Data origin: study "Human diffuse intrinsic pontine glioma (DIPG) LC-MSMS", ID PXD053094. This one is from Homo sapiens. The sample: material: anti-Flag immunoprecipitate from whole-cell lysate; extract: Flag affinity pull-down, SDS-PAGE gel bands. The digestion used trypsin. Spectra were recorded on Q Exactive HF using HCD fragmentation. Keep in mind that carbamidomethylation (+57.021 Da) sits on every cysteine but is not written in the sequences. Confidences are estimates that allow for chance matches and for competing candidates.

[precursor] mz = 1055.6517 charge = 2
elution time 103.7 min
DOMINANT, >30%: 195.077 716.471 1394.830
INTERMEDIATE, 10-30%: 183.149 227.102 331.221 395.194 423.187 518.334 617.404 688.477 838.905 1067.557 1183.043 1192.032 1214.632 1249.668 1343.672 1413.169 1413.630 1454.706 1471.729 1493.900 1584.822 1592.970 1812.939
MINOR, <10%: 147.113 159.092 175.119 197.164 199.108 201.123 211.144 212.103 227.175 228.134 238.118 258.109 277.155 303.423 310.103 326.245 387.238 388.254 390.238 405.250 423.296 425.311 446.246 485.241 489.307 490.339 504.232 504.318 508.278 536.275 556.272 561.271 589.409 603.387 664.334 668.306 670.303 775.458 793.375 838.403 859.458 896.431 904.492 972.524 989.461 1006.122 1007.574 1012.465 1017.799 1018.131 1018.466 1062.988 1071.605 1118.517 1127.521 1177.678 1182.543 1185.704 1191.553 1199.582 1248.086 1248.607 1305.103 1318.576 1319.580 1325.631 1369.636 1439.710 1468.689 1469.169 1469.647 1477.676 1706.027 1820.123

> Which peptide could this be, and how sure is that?
KYILVVPLIVINELDGLAK
Estimated confidence: near certain, 99%

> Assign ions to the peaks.
y1: 147.113
y4: 388.254
y8: 859.458
y9: 972.524
y10: 1071.605
y13: 1394.830
y14: 1493.900
y15: 1592.970
y16: 1706.027
b3: 405.250
b4: 518.334
b5: 617.404
b6: 716.471
y2-NH3: 201.123
b3-H2O: 387.238
a4: 490.339
a5: 589.409
a6: 688.477
int ILV: 326.245
int YIL: 390.238
int VPLI: 423.296
int ILVV: 425.311
int YILV: 489.307

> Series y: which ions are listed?
y1, y4, y8, y9, y10, y13, y14, y15 and y16.

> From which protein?
Telomerase-binding protein EST1A (SMG6, Q86US8), residues 1270 to 1288.

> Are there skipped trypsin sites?
1: after K1.

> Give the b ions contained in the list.
b3, b4, b5 and b6.